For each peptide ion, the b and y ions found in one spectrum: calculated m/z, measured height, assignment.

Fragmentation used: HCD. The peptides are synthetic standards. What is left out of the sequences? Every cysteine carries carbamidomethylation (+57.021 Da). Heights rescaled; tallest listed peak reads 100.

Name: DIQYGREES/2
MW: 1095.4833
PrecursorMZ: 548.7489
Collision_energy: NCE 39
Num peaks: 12
106.050 18 y1
229.118 34 b2
357.177 13 b3
491.235 1 y8^2
496.228 1 b8^2
520.240 6 b4
577.262 66 b5
733.363 1 b6
740.321 100 y6
862.405 2 b7
868.380 60 y7
991.448 5 b8

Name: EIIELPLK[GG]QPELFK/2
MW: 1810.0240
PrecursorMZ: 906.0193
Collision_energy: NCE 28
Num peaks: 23
147.113 2 y1
243.134 32 b2
294.181 5 y2
356.218 20 b3
407.265 3 y3
485.261 48 b4
598.345 13 b5
607.351 32 y9^2
633.361 20 y5
663.893 15 y10^2
695.397 2 b6
728.414 4 y11^2
761.419 7 y6
784.956 10 y12^2
808.482 2 b7
1003.557 7 y7
1050.619 2 b8
1116.641 4 y8
1178.678 2 b9
1213.694 100 y9
1326.778 13 y10
1455.821 8 y11
1568.905 2 y12

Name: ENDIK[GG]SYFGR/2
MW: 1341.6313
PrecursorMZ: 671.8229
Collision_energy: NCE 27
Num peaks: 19
175.119 5 y1
232.140 22 y2
244.093 6 b2
359.120 25 b3
379.209 21 y3
436.225 10 y6^2
472.204 6 b4
492.767 12 y7^2
542.272 24 y4
550.280 10 y8^2
607.302 6 y9^2
629.304 100 y5
714.342 7 b5
801.374 2 b6
871.442 82 y6
964.437 1 b7
984.526 13 y7
1099.553 20 y8
1111.505 2 b8

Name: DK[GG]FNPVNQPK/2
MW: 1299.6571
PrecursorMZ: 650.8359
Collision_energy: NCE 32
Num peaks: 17
147.113 3 y1
244.166 30 y2
341.698 1 y6^2
358.172 19 b2
372.224 6 y3
486.267 20 y4
505.241 24 b3
585.336 5 y5
593.322 4 y9^2
619.283 9 b4
682.388 100 y6
716.336 1 b5
796.431 51 y7
815.405 3 b6
929.448 2 b7
943.500 69 y8
1057.506 3 b8

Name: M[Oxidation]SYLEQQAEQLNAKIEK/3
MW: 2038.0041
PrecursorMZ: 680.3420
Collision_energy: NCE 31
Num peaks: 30
147.113 58 y1
235.075 79 b2
276.155 40 y2
389.239 40 y3
398.138 100 b3
408.253 6 y7^2
472.282 4 y8^2
511.222 28 b4
517.334 34 y4
536.803 9 y9^2
572.322 14 y10^2
588.372 26 y5
636.351 17 y11^2
640.265 31 b5
700.381 14 y12^2
702.414 66 y6
764.902 40 y13^2
768.323 16 b6
815.499 59 y7
821.444 43 y14^2
896.382 10 b7
902.976 23 y15^2
943.557 39 y8
946.492 17 y16^2
967.419 5 b8
1072.600 53 y9
1143.637 54 y10
1271.695 12 y11
1399.754 6 y12
1528.797 4 y13

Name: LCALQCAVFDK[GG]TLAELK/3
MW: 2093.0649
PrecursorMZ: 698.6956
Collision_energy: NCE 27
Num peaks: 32
147.113 10 y1
260.197 19 y2
274.122 57 b2
345.159 30 b3
389.239 12 y3
458.243 6 b4
458.777 3 y7^2
460.277 15 y4
516.290 6 y8^2
573.361 9 y5
586.302 7 b5
589.824 26 y9^2
639.359 8 y10^2
674.408 15 y6
674.877 3 y11^2
746.332 5 b6
754.893 18 y12^2
761.363 2 b12^2
817.370 13 b7
817.905 2 b13^2
818.922 27 y13^2
875.464 33 y14^2
910.982 100 y15^2
916.438 6 b8
916.546 7 y7
917.945 2 b15^2
990.998 33 y16^2
1031.573 22 y8
1178.642 43 y9
1277.710 13 y10
1348.747 9 y11
1508.778 7 y12

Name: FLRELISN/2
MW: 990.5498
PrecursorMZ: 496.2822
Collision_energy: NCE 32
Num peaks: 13
133.061 89 y1
220.093 86 y2
261.160 3 b2
330.197 4 b5^2
333.177 2 y3
417.261 7 b3
430.255 4 b7^2
546.303 16 b4
659.388 84 b5
731.405 14 y6
772.472 100 b6
844.489 5 y7
859.504 42 b7

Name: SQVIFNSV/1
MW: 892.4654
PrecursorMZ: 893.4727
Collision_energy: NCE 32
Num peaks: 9
205.118 3 y2
216.098 77 b2
315.166 100 b3
319.161 4 y3
428.250 17 b4
466.230 4 y4
575.319 4 b5
579.314 2 y5
776.394 1 b7